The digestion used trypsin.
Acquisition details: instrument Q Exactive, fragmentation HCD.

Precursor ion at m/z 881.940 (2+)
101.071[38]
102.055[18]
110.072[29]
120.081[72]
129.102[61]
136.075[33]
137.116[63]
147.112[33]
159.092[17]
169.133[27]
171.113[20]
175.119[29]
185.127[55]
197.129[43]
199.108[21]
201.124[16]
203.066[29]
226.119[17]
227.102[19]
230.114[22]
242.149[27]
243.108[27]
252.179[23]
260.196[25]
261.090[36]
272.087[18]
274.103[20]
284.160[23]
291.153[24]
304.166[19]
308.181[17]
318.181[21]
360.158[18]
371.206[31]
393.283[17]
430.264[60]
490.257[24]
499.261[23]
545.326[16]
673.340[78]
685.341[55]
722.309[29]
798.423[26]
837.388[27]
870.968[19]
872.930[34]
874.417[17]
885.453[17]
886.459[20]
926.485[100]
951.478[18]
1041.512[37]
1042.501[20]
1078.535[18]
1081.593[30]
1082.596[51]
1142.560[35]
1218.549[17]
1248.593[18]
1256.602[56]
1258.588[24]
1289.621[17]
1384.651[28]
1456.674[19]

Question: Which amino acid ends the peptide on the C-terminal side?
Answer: Residue: arginine (R).

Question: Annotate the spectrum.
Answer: {"y1 +R[+10.0083]": 185.127, "y2 +W": 371.206, "y3 +Q": 499.261, "y4 +W": 685.341, "y5 +I": 798.423, "y7 +GA": 926.485, "y8 +D": 1041.512, "y9 +T": 1142.560, "y10 +N": 1256.602, "y11 +Q": 1384.651, "b3 +K[+8.0142]GN": 308.181, "b8": 837.388, "b11 +GAI": 1078.535, "b3-NH3": 291.153, "precursor-H2O^2": 872.930, "GAI internal": 242.149, "GNA internal": 243.108, "TDG internal": 274.103, "Q immonium": 101.071, "W immonium": 159.092}

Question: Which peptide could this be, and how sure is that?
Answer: K[+8.0142]GNAQNTDGAIWQWR[+10.0083] (very strong)

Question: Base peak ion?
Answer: The ion y7 accounts for m/z 926.485: the last 7 residues (GAIWQWR), charge 1+.

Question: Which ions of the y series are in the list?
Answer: y1, y2, y3, y4, y5, y7, y8, y9, y10 and y11.

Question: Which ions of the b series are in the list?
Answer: b3, b8 and b11.

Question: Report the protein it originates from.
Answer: E3 ubiquitin-protein ligase TRIP12 (TRIP12, Q14669), residues 752 to 766.